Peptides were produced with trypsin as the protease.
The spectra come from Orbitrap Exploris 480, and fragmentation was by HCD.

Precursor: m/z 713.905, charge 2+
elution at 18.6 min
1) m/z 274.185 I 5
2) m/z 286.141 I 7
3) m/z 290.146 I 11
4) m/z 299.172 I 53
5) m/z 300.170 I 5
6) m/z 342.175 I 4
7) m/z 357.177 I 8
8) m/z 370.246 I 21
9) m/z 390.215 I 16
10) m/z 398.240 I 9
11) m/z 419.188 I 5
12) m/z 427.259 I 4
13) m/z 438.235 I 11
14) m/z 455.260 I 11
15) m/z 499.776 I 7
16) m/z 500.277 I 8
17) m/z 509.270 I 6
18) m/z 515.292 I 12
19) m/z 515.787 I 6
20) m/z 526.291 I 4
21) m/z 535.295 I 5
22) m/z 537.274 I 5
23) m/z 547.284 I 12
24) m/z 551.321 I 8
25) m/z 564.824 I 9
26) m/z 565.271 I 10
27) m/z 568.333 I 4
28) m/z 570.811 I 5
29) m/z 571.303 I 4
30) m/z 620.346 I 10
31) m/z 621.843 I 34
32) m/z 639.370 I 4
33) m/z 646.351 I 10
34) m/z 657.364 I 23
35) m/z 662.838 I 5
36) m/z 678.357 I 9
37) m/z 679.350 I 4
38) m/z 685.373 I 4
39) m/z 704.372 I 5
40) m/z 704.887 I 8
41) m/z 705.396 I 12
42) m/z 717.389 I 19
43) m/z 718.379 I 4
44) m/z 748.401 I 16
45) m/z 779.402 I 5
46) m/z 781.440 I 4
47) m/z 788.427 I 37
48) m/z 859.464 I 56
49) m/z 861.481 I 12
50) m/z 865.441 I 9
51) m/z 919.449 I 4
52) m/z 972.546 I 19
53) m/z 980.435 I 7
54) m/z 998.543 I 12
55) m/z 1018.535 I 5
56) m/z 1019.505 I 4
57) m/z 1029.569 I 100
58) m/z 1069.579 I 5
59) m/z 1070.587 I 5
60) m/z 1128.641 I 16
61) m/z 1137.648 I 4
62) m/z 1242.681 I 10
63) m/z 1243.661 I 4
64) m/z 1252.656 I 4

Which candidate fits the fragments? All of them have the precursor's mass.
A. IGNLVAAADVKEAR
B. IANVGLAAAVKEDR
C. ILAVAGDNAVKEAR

Answer: B
Matching b and y ions: 8 for A, 18 for B and 1 for C.

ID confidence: near certain, 99%
Fragment assignments: y_2 at 290.146 | b_3 at 299.172 | ANVG internal at 342.175 | a_4 at 370.246 | b_4 at 398.240 | y_3 at 419.188 | b_5-17 at 438.235 | b_5 at 455.260 | y_10^2 at 515.292 | y_4 at 547.284 | b_6-17 at 551.321 | y_11^2 at 564.824 | y_12^2 at 621.843 | y_5 at 646.351 | y_13^2 at 657.364 | p-17^2 at 705.396 | y_6 at 717.389 | y_7 at 788.427 | y_8 at 859.464 | y_9 at 972.546 | y_10 at 1029.569 | y_11 at 1128.641 | y_12 at 1242.681